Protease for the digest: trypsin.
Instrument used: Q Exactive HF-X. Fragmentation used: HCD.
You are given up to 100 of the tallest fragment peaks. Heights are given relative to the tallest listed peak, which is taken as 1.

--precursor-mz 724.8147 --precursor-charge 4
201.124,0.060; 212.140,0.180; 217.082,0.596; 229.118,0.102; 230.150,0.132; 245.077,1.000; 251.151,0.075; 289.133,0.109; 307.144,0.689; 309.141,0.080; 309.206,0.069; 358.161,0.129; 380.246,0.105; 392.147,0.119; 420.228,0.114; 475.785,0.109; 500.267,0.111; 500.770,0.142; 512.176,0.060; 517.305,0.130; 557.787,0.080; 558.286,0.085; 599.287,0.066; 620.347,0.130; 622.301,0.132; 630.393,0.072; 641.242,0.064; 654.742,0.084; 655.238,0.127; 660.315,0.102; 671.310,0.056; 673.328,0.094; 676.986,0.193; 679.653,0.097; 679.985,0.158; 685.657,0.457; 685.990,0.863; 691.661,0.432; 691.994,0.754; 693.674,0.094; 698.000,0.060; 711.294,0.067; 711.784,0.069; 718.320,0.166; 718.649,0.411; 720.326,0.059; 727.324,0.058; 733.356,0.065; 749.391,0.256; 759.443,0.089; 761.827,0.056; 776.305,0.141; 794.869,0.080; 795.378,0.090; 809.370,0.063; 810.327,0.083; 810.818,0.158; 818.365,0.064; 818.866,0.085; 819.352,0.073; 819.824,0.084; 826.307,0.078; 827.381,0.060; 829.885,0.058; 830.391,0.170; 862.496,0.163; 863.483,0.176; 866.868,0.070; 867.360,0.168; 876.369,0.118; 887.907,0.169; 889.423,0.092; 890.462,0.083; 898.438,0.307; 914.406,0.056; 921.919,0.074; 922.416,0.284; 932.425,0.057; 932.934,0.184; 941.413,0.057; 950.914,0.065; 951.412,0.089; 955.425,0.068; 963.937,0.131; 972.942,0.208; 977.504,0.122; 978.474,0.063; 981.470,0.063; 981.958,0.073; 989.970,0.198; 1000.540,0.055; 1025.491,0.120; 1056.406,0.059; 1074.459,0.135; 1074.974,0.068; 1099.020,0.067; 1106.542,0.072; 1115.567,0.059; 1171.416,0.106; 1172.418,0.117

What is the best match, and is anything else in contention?
DEIDEFANS[Phospho]PSEDK[Label:2H(4)]EESMEIHATGK[Label:2H(4)] - 95%

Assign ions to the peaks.
245.077 [b2], 217.082 [a2], 898.438 [y16^2], 972.942 [y17-18^2], 989.970 [y18-98^2], 932.934 [y17-98^2], 1074.459 [y19^2], 517.305 [y5], 358.161 [b3], 977.504 [y9], 1025.491 [y19-98^2], 392.147 [internal DEF], 500.267 [y5-17], 380.246 [y4], 889.423 [y16-18^2], 759.443 [y7], 890.462 [y8], 1106.542 [y10], 630.393 [y6], 309.206 [y3], 1099.020 [y20-98^2], 599.287 [y16^3], 733.356 [y13-17^2]

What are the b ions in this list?
b2 and b3.

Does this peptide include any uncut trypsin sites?
Zero.